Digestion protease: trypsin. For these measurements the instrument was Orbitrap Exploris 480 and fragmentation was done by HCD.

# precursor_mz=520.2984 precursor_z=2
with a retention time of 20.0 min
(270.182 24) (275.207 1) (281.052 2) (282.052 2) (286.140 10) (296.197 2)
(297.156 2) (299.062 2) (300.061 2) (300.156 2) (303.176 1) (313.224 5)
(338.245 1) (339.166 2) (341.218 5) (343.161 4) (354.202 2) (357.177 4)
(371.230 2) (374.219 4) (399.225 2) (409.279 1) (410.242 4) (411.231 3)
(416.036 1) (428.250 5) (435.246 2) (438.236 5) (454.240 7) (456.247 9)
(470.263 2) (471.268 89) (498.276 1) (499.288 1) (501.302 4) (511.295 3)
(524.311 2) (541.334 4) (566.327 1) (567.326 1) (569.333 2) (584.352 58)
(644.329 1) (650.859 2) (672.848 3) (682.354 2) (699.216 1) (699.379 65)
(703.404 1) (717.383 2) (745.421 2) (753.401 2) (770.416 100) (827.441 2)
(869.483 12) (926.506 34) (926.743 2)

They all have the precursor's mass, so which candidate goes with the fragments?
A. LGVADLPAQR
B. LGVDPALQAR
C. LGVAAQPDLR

A
Per candidate, the matched b and y ions number 13 for A, 6 for B and 7 for C.

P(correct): 99%
Marked peaks: 270.182 b3; 286.140 internal-VAD; 297.156 internal-PAQ; 300.156 internal-ADL; 303.176 y2; 313.224 a4; 341.218 b4; 343.161 internal-GVAD; 374.219 y3; 399.225 internal-VADL; 410.242 internal-LPAQ; 428.250 a5; 435.246 y8++; 438.236 b5-H2O; 454.240 y4-NH3; 456.247 b5; 471.268 y4; 511.295 precursor-H2O++; 541.334 a6; 567.326 y5-NH3; 569.333 b6; 584.352 y5; 682.354 y6-NH3; 699.379 y6; 770.416 y7; 869.483 y8; 926.506 y9